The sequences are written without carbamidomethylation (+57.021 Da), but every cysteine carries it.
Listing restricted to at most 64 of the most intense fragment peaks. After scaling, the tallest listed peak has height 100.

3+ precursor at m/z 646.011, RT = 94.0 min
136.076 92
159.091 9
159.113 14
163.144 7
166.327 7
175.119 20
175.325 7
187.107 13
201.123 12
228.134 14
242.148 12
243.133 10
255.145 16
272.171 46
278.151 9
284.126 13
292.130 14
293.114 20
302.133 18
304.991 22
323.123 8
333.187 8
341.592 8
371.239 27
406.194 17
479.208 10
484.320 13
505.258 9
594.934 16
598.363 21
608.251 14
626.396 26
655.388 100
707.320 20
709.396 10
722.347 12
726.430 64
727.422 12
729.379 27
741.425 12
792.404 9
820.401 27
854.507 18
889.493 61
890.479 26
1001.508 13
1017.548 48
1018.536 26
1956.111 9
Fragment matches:
y1 175.119
y2 272.171
y3 371.239
y4 484.320
y5 598.363
y6 655.388
y7 726.430
y8 889.493
y9 1017.548
b2 187.107
b3 302.133
b6 707.320
b7 820.401
y2-NH3 255.145
y7-NH3 709.396
b3-H2O 284.126
a2 159.113
internal VQ 228.134
internal EL 243.133
internal QY 292.130
internal YE 293.114
internal LYE 406.194
imm(Y) 136.076
Rank 1: VSDLYELVQYAGNIVPR - confident, 99%
Modified residues: none
Formula: C88H138N22O27
Monoisotopic mass: 1935.0102 Da
Share of listed intensity explained: 67%
Observed mass: 1935.011 Da
Order taken from the database: V1-S2, L4-E6

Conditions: Cleaved with trypsin. Acquisition details: instrument Q Exactive HF-X, fragmentation HCD.